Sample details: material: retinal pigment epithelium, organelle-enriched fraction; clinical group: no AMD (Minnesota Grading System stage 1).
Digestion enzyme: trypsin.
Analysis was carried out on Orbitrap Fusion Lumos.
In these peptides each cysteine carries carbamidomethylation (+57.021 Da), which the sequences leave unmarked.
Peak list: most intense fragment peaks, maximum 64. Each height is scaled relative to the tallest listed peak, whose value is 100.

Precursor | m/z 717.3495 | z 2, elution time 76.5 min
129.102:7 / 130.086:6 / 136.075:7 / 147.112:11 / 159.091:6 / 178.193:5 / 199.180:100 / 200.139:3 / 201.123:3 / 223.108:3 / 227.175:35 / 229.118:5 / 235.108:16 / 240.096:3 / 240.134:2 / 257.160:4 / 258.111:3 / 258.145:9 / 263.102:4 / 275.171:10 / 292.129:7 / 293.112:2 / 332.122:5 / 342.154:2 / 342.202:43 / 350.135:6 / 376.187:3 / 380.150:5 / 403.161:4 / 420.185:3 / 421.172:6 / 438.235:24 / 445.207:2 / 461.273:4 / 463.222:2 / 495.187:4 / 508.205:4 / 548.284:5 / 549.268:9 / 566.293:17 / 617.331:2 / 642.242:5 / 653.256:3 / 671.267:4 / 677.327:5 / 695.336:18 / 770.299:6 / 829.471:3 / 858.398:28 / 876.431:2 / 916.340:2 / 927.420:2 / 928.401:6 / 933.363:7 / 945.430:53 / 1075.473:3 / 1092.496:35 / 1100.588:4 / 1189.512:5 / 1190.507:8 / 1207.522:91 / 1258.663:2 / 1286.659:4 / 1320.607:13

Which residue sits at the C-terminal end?
K (lysine).

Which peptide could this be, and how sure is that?
LLDFSYEQYQK
Certainty: 99%
Other contenders: none in contention

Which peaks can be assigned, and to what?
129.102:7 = y1-H2O / 130.086:6 = y1-NH3 / 136.075:7 = immonium Y / 147.112:11 = y1 / 159.091:6 = unknown / 178.193:5 = unknown / 199.180:100 = a2 / 200.139:3 = unknown / 201.123:3 = internal-LD-CO / 223.108:3 = unknown / 227.175:35 = b2 / 229.118:5 = internal-LD / 235.108:16 = internal-FS / 240.096:3 = unknown / 240.134:2 = unknown / 257.160:4 = y2-H2O / 258.111:3 = unknown / 258.145:9 = y2-NH3 / 263.102:4 = internal-DF / 275.171:10 = y2 / 292.129:7 = internal-QY / 293.112:2 = internal-YE / 332.122:5 = internal-DFS-H2O / 342.154:2 = unknown / 342.202:43 = b3 / 350.135:6 = internal-DFS / 376.187:3 = internal-LDF / 380.150:5 = unknown / 403.161:4 = internal-YEQ-H2O / 420.185:3 = internal-QYQ / 421.172:6 = internal-YEQ / 438.235:24 = y3 / 445.207:2 = unknown / 461.273:4 = unknown / 463.222:2 = unknown / 495.187:4 = unknown / 508.205:4 = internal-SYEQ / 548.284:5 = y4-H2O / 549.268:9 = y4-NH3 / 566.293:17 = y4 / 617.331:2 = unknown / 642.242:5 = unknown / 653.256:3 = unknown / 671.267:4 = unknown / 677.327:5 = y5-H2O / 695.336:18 = y5 / 770.299:6 = unknown / 829.471:3 = unknown / 858.398:28 = y6 / 876.431:2 = unknown / 916.340:2 = unknown / 927.420:2 = y7-H2O / 928.401:6 = y7-NH3 / 933.363:7 = unknown / 945.430:53 = y7 / 1075.473:3 = y8-NH3 / 1092.496:35 = y8 / 1100.588:4 = unknown / 1189.512:5 = y9-H2O / 1190.507:8 = y9-NH3 / 1207.522:91 = y9 / 1258.663:2 = unknown / 1286.659:4 = unknown / 1320.607:13 = y10

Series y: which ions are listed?
y1, y2, y3, y4, y5, y6, y7, y8, y9 and y10.